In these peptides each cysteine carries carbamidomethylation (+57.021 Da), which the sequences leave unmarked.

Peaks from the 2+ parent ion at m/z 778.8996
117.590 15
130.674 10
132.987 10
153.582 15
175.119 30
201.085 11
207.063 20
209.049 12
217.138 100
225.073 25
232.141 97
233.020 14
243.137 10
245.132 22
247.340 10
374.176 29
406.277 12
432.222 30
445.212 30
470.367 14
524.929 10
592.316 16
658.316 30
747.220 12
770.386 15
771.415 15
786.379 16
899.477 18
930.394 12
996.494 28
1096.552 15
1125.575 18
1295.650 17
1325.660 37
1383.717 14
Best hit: MIEAVARQPEAEGR (near certain)
PTMs: none
Formula: C64H109N21O22S
Precursor mass error: +4.5 ppm
Share of listed intensity explained: 71%
Cleavages seen: 8 of 13
Residues whose order the peaks leave open: M1-I2, V5-R7, P9-E10, A11-E12
Peak labels:
y1: 175.119
a2: 217.138
y2: 232.141
int. IE: 243.137
b2: 245.132
b3: 374.176
y4: 432.222
b4: 445.212
y11++: 592.316
y6: 658.316
p-NH3++: 770.386
b7: 771.415
y7: 786.379
b8: 899.477
y9-NH3: 996.494
b10: 1125.575
y12-NH3: 1295.650
b12: 1325.660

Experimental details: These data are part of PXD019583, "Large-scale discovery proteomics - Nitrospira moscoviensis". The origin of the sample is Nitrospira moscoviensis. Recorded for this sample: strain: M-1; genome: NZ_CP011801.1; material: cells; medium: NOB mineral salts medium with nitrite; setting: membrane bioreactor, steady state; extract: membrane protein fraction (DDM solubilised). The proteins underwent trypsin digestion. MS used: Q Exactive.